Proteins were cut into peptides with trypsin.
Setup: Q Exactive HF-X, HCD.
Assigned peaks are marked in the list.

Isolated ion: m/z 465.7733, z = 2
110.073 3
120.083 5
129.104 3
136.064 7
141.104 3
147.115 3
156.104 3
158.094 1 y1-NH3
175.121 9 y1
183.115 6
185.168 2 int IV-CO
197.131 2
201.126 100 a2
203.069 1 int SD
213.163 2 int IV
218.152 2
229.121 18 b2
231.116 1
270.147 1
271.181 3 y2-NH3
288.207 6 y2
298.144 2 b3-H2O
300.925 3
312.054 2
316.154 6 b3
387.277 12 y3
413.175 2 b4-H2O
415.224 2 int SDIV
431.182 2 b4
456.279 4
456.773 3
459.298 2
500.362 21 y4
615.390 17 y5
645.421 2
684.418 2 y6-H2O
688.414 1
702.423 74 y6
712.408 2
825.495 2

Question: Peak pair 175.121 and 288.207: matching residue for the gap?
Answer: The residue mass of leucine or isoleucine (L/I) is 113.084, which matches the gap of 113.086.

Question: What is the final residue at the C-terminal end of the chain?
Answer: Arginine (R)

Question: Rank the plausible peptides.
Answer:
1) DLSDIVLR - 0.99

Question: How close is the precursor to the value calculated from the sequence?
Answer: Calc. m/z 465.7664, error +14.9 ppm.

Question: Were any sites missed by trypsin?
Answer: None were missed.

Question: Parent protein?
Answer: Holliday junction branch migration complex subunit RuvB (ruvB, A0AAW9JP92, Carnobacterium maltaromaticum), residues 189 to 196.